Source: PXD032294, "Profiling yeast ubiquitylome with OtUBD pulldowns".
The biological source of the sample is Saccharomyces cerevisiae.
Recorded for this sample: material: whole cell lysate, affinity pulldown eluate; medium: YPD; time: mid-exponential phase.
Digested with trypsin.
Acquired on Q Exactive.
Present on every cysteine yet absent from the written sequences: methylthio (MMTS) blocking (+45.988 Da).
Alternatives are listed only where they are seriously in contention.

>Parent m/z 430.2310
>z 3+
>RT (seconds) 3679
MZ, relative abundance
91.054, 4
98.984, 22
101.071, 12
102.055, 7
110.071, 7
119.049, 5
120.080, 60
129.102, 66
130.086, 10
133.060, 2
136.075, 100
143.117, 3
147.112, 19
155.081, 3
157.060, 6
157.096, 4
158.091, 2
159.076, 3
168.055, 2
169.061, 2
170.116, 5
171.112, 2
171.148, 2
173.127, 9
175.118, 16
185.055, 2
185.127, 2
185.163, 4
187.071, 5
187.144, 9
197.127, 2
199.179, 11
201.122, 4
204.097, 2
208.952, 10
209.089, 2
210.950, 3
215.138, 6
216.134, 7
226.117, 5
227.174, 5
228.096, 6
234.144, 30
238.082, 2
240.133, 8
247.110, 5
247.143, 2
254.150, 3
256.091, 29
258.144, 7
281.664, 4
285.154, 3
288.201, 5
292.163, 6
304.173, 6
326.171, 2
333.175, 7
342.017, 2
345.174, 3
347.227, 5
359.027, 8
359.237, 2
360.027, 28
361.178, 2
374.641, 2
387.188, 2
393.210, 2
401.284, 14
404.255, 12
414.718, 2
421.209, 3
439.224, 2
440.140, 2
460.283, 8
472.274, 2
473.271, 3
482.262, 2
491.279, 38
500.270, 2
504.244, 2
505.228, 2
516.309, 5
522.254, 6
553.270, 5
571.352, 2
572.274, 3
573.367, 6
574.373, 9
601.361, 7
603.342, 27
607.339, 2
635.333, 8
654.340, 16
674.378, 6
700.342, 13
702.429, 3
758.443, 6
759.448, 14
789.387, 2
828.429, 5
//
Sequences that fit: {"YKETLYSGISK": 0.99}
Modified residues: none | Formula: C59H93N13O19 | Calculated mass: 1287.6711 Da | Precursor mass error: +0.1 ppm | Intensity explained: 41% | Backbone bonds with an ion: 8 of 10 | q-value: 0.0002 | Protein: Elongator complex protein 1 (IKI3, Q06706) | Measured neutral mass: 1287.671 Da | Order taken from the database: Y1-K2, S7-G8
Ion assignments: 102.055 (imm. E), 129.102 (y1-H2O), 130.086 (y1-NH3), 136.075 (imm. Y), 147.112 (y1), 216.134 (y2-H2O), 234.144 (y2), 240.133 (int. SGI-H2O), 258.144 (int. SGI), 292.163 (b2), 333.175 (y9^3), 345.174 (int. SGIS), 347.227 (y3), 393.210 (a3), 421.209 (b3), 472.274 (int. KETL), 473.271 (y5-H2O), 491.279 (y5), 504.244 (b4-H2O), 505.228 (b4-NH3), 522.254 (b4), 607.339 (a5), 635.333 (b5), 654.340 (y6)
Probably co-isolated: VGQLTLAR [z=2] - 157.096 (b2), 175.118 (y1), 285.154 (b3), 359.237 (y3), 460.283 (y4), 573.367 (y5), 758.443 (y7)